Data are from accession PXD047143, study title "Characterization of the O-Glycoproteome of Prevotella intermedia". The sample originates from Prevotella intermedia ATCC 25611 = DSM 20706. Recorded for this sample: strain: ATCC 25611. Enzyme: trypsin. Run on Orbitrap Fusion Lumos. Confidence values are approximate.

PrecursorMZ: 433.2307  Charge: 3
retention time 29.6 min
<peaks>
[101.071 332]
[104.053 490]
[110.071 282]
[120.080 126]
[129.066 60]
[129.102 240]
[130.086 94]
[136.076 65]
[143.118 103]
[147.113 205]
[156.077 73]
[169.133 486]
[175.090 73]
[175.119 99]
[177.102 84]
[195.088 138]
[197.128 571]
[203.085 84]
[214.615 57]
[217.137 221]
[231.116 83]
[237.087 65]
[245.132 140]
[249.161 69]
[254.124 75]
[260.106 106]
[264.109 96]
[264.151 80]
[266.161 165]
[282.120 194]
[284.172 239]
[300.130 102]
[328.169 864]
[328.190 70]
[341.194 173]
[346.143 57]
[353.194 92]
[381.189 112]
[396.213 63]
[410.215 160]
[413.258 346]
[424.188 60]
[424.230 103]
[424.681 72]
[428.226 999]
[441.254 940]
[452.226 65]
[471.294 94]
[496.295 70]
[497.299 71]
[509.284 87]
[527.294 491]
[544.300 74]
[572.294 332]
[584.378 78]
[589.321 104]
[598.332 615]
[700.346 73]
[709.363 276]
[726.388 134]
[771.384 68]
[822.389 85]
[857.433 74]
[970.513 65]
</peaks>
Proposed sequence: PVMLMQAVSGHK
Confidence: 0.99
PTMs: none
Chemical formula: C56H96N16O15S2
Share of listed intensity explained: 82%
Backbone bonds with an ion: 10 of 11
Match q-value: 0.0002
Residues whose order the peaks leave open: P1-V2
Annotation: immonium Q at 101.071, immonium M at 104.053, immonium H at 110.071, y1-H2O at 129.102, y1-NH3 at 130.086, y1 at 147.113, a2 at 169.133, int. GH at 195.088, b2 at 197.128, y4²⁺ at 214.615, int. ML-CO at 217.137, int. VM at 231.116, int. ML at 245.132, int. MQ at 260.106, int. SGH-H2O at 264.109, y5²⁺ at 264.151, y2-H2O at 266.161, int. SGH at 282.120, y2 at 284.172, b3 at 328.169, y3 at 341.194, int. VSGH at 381.189, y4-H2O at 410.215, a4 at 413.258, y4 at 428.226, b4 at 441.254, y5-H2O at 509.284, y5 at 527.294, a5 at 544.300, b5 at 572.294, y6 at 598.332, b6 at 700.346, y7-NH3 at 709.363, y7 at 726.388, b7 at 771.384, y8 at 857.433, y9 at 970.513